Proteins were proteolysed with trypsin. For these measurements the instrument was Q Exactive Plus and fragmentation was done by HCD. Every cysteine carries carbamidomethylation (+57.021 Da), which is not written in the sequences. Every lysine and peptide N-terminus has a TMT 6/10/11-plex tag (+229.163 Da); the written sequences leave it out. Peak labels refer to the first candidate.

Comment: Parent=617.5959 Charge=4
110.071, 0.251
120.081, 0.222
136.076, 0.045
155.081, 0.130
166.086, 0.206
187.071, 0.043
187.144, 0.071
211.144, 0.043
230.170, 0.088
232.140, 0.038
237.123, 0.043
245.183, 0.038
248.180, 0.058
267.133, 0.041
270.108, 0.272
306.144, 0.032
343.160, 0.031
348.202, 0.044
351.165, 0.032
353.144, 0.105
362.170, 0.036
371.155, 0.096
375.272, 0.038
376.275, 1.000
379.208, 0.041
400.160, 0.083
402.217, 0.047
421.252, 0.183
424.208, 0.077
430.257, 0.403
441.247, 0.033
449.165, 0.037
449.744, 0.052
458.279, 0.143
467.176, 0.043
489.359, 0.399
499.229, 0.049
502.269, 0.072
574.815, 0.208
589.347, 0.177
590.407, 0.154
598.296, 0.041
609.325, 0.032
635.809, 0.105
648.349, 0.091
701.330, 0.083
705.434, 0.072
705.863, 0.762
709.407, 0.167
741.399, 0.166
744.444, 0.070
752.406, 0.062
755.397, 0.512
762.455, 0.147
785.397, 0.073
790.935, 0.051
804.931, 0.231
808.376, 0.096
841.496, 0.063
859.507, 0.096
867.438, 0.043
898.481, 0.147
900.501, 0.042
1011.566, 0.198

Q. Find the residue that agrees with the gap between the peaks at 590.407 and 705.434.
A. Delta = 115.027; match: aspartate (D) (residue mass 115.027).

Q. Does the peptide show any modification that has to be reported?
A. No, none to report.

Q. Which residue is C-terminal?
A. The residue is lysine (K).

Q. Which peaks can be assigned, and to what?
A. {"376.275": "y1 +K", "489.359": "y2 +L", "245.183": "y2(2+)", "590.407": "y3 +T", "705.434": "y4 +D", "762.455": "y5 +G", "859.507": "y6 +P", "430.257": "y6(2+)", "402.217": "b2 +GD", "785.397": "b6", "898.481": "b7 +I", "1011.566": "b8 +I", "574.815": "b9(2+) +H", "648.349": "b10(2+) +F", "705.863": "b11(2+) +D", "755.397": "b12(2+) +V", "804.931": "b13(2+) +V", "744.444": "y5-H2O", "841.496": "y6-H2O", "421.252": "y6-H2O(2+)", "499.229": "b3-NH3", "155.081": "internal PG", "270.108": "internal PGD", "362.170": "internal FDV", "371.155": "internal PGDT", "400.160": "internal HFD", "110.071": "imm(H)", "120.081": "imm(F)", "230.170": "tag ion"}

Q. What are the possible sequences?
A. GDNTPAIIHFDVVPGDTLK [near certain, 99%]

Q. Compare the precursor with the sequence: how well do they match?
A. Taking 617.5954 as the calculated m/z, the error equals +0.8 ppm.